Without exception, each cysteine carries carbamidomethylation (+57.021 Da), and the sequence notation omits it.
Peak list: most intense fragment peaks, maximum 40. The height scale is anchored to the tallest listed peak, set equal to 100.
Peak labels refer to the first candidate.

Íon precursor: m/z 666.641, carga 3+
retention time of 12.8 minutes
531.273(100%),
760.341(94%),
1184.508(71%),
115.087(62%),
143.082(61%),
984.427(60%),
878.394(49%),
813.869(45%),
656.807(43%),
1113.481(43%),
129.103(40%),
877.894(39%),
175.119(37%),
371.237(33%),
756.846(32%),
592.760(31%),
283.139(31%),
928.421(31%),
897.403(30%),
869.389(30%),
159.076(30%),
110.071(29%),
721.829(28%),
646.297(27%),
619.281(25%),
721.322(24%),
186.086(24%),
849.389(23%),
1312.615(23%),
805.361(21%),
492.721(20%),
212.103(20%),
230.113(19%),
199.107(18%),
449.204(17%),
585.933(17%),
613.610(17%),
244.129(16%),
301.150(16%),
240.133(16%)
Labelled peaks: [(175.119, "y1 +R"), (371.237, "y3 +PV"), (531.273, "y4 +C"), (646.297, "y5 +D"), (760.341, "y6 +N"), (897.403, "y7 +H"), (449.204, "y7(2+)"), (984.427, "y8 +S"), (492.721, "y8(2+)"), (1113.481, "y9 +E"), (1184.508, "y10 +A"), (592.760, "y10(2+)"), (1312.615, "y11 +K"), (656.807, "y11(2+)"), (721.322, "y12(2+) +E"), (756.846, "y13(2+) +A"), (813.869, "y14(2+) +N"), (849.389, "y15(2+) +A"), (877.894, "y16(2+) +G"), (928.421, "y17(2+) +T"), (619.281, "y17(3+)"), (143.082, "b2 +AA"), (244.129, "b3 +T"), (301.150, "b4 +G"), (805.361, "y14-NH3(2+)"), (869.389, "y16-NH3(2+)"), (283.139, "b4-H2O"), (115.087, "a2"), (159.076, "int TG"), (186.086, "int AN"), (212.103, "int ATG-H2O"), (230.113, "int ATG"), (110.071, "imm(H)"), (721.829, "y12(2+) M+1"), (878.394, "y16(2+) M+1")]
Leading candidate: AATGANAEKAESHNDCPVR
Reliability: firm
Mods: only the fixed ones; Bond coverage: 16 of 18

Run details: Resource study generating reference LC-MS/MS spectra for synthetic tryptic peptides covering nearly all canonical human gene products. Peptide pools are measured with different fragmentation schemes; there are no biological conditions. Sample conditions: run type: standard. The experiment used HCD for fragmentation. These are synthetic peptides, not a digest.